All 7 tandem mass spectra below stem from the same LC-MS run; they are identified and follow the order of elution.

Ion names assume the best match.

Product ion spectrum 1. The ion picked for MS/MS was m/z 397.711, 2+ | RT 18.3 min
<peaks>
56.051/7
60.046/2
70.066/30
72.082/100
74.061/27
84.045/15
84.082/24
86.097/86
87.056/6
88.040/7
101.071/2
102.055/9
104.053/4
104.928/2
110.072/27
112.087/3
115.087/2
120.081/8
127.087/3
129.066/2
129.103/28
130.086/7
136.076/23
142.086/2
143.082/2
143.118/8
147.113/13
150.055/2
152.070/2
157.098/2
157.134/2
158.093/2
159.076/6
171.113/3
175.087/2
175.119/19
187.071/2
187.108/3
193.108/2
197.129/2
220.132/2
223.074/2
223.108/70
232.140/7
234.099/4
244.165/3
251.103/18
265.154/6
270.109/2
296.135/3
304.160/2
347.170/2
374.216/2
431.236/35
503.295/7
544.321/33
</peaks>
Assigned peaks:
* 60.046 = a1
* 86.097 = Imm-L/I
* 101.071 = internal GA-CO
* 112.087 = Imm-R-NH3
* 129.066 = internal GA
* 136.076 = Imm-Y
* 143.118 = internal LG-CO
* 158.093 = y1-NH3
* 171.113 = internal LG
* 175.119 = y1
* 223.108 = a2
* 251.103 = b2
* 374.216 = y4
* 431.236 = y5
* 544.321 = y6
Candidates:
1) SYLGAGAR - 0.95
Formula: C34H55N11O11
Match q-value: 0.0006
From protein: peptidoglycan glycosyltransferase (Pden_2033, A1B3N1)
Species: Paracoccus denitrificans
Order taken from the database: S1-Y2, A5-A7

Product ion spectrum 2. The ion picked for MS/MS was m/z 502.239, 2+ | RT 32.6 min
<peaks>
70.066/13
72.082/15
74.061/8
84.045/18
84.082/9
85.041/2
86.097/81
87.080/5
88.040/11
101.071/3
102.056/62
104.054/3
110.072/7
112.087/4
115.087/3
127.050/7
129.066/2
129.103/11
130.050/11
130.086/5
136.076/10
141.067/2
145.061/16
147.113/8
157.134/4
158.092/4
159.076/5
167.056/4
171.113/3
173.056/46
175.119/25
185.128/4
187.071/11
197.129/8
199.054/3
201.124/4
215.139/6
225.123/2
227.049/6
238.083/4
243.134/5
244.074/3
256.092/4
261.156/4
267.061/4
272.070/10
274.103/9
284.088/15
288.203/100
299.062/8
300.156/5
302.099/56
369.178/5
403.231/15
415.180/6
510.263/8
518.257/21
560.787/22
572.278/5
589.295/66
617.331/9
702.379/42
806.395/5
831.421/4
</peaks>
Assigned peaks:
* 84.045 = Imm-E-H2O
* 86.097 = Imm-L/I
* 88.040 = a1
* 102.056 = Imm-E
* 112.087 = Imm-R-NH3
* 145.061 = a2
* 157.134 = internal LA-CO
* 158.092 = y1-NH3
* 159.076 = internal GE-CO
* 173.056 = b2
* 175.119 = y1
* 185.128 = internal LA
* 187.071 = internal GE
* 215.139 = internal EL-CO
* 225.123 = internal EL-H2O
* 243.134 = internal EL
* 274.103 = a3
* 284.088 = b3-H2O
* 288.203 = y2
* 300.156 = internal GEL
* 302.099 = b3
* 403.231 = y3
* 415.180 = b4
* 518.257 = y4
* 589.295 = y5
* 702.379 = y6
* 831.421 = y7
Candidates:
1) DGELADDIR - 0.99
Formula: C40H66N12O18
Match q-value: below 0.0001
From protein: Phosphate-specific transport system accessory protein PhoU (Pden_4326, A1BA46)
Species: Paracoccus denitrificans
Order taken from the database: D1-G2

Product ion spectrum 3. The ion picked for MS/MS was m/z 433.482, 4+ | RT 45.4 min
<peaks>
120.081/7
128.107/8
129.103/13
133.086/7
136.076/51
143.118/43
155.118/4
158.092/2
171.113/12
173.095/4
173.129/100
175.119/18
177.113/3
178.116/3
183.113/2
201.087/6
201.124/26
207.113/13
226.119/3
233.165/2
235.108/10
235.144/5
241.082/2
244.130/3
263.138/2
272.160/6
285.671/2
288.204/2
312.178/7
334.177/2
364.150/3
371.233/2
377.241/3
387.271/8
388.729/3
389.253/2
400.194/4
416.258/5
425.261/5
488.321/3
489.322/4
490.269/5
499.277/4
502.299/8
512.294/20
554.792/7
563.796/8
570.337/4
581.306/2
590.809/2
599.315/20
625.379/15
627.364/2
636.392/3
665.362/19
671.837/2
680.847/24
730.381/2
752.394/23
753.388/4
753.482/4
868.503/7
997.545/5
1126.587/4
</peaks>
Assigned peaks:
* 136.076 = Imm-Y
* 143.118 = internal VA-CO
* 158.092 = y1-NH3
* 171.113 = internal VA
* 173.129 = a2
* 175.119 = y1
* 183.113 = b2-H2O
* 201.087 = internal AE
* 201.124 = b2
* 207.113 = internal YA-CO
* 235.108 = internal YA
* 235.144 = internal VY-CO
* 244.130 = internal DK
* 263.138 = internal VY
* 272.160 = b3
* 312.178 = y2
* 334.177 = internal AVY
* 364.150 = internal YAE
* 371.233 = b4
* 377.241 = y6++
* 425.261 = y3
* 490.269 = y8-H2O++
* 499.277 = y8++
* 512.294 = y4
* 554.792 = y9-H2O++
* 563.796 = y9++
* 599.315 = y10++
* 625.379 = y5
* 671.837 = y11-H2O++
* 680.847 = y11++
* 730.381 = y12++
* 868.503 = y7
* 997.545 = y8
* 1126.587 = y9
Candidates:
1) TVAVYAEEDKLSLHR - 0.99
Formula: C76H123N21O25
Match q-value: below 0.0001
From protein: Pyruvate carboxylase (Pden_4144, A1B9L4)
Species: Paracoccus denitrificans
Order taken from the database: T1-V2

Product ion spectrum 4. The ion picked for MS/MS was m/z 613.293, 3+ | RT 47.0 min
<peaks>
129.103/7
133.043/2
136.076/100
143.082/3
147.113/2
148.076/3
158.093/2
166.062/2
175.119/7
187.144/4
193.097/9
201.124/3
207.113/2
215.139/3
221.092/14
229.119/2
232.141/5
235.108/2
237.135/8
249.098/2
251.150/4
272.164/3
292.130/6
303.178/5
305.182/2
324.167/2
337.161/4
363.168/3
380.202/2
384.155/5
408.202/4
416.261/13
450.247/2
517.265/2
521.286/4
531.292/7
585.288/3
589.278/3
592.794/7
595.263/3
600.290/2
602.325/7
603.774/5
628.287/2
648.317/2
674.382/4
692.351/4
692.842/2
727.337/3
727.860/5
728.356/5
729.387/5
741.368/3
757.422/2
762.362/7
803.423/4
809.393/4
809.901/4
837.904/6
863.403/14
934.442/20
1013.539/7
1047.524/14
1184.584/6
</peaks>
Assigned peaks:
* 133.043 = Imm-C(cam)
* 136.076 = Imm-Y
* 143.082 = internal AA
* 158.093 = y1-NH3
* 175.119 = y1
* 193.097 = a2
* 201.124 = internal DL-CO
* 207.113 = internal YA-CO
* 221.092 = b2
* 229.119 = internal DL
* 232.141 = y2
* 235.108 = internal YA
* 251.150 = internal HL
* 292.130 = internal GYA
* 303.178 = y3
* 337.161 = internal AQH
* 363.168 = internal GYAA
* 384.155 = b3
* 408.202 = internal AAQH
* 416.261 = y4
* 450.247 = internal AQHL
* 531.292 = y5
* 592.794 = y11++
* 602.325 = y6
* 648.317 = y12-NH3++
* 727.860 = y14++
* 728.356 = y14++ 13C
* 762.362 = y7
* 809.393 = y15++
* 809.901 = y15++ 13C
* 837.904 = y16++
* 863.403 = y8
* 934.442 = y9
* 1047.524 = y10
* 1184.584 = y11
Candidates:
1) YGYAAQHLATC[Carbamidomethyl]ADLAGR - 0.99
Formula: C79H120N24O25S
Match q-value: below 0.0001
From protein: Uncharacterized protein (Pden_3092, A1B6M9)
Species: Paracoccus denitrificans
Order taken from the database: A4-Q6

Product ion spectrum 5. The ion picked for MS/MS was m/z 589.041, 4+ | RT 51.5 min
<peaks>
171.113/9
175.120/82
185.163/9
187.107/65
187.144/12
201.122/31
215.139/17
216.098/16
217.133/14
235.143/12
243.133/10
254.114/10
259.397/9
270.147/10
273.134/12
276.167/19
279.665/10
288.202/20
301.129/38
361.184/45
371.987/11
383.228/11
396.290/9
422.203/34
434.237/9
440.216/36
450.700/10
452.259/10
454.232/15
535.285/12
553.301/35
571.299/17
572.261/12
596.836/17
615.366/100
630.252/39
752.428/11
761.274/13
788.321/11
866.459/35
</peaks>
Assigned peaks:
* 175.120 = y1
* 187.144 = internal TL-CO
* 215.139 = internal TL
* 216.098 = internal NT
* 273.134 = a2
* 288.202 = y2
* 301.129 = b2
* 596.836 = y10++
* 615.366 = y5
* 630.252 = b5
* 752.428 = y6
* 788.321 = b7
* 866.459 = y7
Candidates:
1) HYVDDTGTGNTLNVNHPMVLR - 0.90
Formula: C100H157N31O33S
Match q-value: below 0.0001
From protein: Glycogen debranching enzyme GlgX (Pden_4425, A1BAE5)
Species: Paracoccus denitrificans
Order taken from the database: H1-Y2, V3-D5, T6-G7, T8-T11, L12-V14, P17-V19

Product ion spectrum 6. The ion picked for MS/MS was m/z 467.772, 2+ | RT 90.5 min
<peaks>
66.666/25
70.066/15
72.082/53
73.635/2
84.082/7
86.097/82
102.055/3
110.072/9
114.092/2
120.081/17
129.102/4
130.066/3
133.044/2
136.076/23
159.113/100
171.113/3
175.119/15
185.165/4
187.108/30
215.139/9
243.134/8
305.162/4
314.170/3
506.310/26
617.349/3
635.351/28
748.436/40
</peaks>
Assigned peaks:
* 72.082 = Imm-V
* 86.097 = Imm-L/I
* 102.055 = Imm-E
* 120.081 = Imm-F
* 159.113 = a2
* 175.119 = y1
* 187.108 = b2
* 215.139 = internal LE-CO
* 243.134 = internal LE
* 305.162 = y2-NH3
* 314.170 = internal LEA
* 506.310 = y4
* 635.351 = y5
* 748.436 = y6
Candidates:
1) SVLEALFR - 0.99
Formula: C43H71N11O12
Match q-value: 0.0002
From protein: Nucleotidyl transferase AbiEii/AbiGii toxin family protein (Pden_1964, A1B3G2)
Species: Paracoccus denitrificans
Order taken from the database: S1-V2, A5-F7

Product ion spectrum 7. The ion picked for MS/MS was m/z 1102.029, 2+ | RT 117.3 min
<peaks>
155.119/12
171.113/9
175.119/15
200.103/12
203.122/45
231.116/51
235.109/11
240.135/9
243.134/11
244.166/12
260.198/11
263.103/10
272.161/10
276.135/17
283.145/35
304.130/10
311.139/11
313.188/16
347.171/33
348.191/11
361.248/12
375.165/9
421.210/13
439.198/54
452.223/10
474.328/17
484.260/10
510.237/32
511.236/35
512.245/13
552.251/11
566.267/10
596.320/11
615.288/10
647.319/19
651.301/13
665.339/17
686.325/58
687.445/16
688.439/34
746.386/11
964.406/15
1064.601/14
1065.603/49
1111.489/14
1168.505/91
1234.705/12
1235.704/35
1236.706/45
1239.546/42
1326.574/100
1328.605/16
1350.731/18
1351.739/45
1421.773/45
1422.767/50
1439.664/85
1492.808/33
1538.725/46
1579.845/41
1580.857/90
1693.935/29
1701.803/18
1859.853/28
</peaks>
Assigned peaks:
* 175.119 = y1
* 203.122 = a2
* 231.116 = b2
* 272.161 = internal IGT
* 276.135 = internal AGF
* 421.210 = internal GTYV
* 439.198 = internal AGFY
* 452.223 = y3
* 484.260 = b5-H2O
* 615.288 = y4
* 647.319 = b6-H2O
* 665.339 = b6
* 686.325 = y5
* 746.386 = b7-H2O
* 964.406 = y7
* 1111.489 = y8
* 1168.505 = y9
* 1239.546 = y10
* 1326.574 = y11
* 1439.664 = y12
* 1538.725 = y13
* 1701.803 = y14
* 1859.853 = y16
Candidates:
1) VMIGTYVLSAGFYDAYYNR - 0.99
Formula: C103H147N23O29S
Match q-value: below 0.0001
From protein: Glutamyl-tRNA(Gln) amidotransferase subunit A (gatA, A1AZJ4)
Species: Paracoccus denitrificans
Order taken from the database: V1-M2, G4-T5, Y13-D14, Y17-N18

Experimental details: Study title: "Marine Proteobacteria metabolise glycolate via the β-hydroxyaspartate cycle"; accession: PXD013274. Derived from Paracoccus denitrificans PD1222. The study asks how marine Proteobacteria assimilate glyoxylate derived from glycolate, and proposes the β-hydroxyaspartate cycle. The proteome of Paracoccus denitrificans grown on glycolate was compared with growth on succinate, with four replicate cultures per carbon source. The sample: strain: PD1222; material: cells; time: mid-exponential phase; extract: SDS lysate, tryptic peptides (SP3). Protease used: trypsin. Note that the instrument was Q Exactive.